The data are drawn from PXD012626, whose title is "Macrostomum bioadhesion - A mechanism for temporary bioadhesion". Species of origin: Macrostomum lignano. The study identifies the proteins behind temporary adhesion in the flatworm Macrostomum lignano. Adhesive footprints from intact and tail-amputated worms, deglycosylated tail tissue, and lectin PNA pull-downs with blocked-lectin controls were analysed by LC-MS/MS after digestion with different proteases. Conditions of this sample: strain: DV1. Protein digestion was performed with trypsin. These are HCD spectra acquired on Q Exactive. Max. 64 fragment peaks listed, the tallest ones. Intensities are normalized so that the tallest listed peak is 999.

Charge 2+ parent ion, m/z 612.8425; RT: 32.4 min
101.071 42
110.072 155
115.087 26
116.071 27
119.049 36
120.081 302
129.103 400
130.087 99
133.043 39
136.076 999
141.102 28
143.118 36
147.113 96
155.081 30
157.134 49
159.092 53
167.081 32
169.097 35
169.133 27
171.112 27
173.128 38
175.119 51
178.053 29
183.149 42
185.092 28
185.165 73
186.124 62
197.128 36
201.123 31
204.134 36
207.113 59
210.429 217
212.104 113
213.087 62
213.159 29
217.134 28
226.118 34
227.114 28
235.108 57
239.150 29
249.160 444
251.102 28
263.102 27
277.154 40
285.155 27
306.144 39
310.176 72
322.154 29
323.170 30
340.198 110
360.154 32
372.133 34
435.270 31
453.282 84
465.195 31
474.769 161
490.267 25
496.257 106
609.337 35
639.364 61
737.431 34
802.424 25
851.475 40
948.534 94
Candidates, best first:
1. YLPNKIWYK [high, 99%]
Modifications: none
Calculated mass: 1223.6703 Da
Explained intensity: 58%
Backbone bonds with an ion: 7 of 8
Peptide ends: one end was not made by the enzyme
Residues the ladder does not order: Y1-L2
Annotation: 129.103 (y1-H2O), 130.087 (y1-NH3), 136.076 (immonium Y), 147.113 (y1), 159.092 (immonium W), 212.104 (int(PN)), 249.160 (a2), 277.154 (b2), 310.176 (y2), 340.198 (int(PNK)), 453.282 (int(LPNK)), 474.769 (y7²⁺), 496.257 (y3), 609.337 (y4), 639.364 (int(PNKIW)), 737.431 (y5), 802.424 (int(PNKIWY)), 851.475 (y6), 948.534 (y7)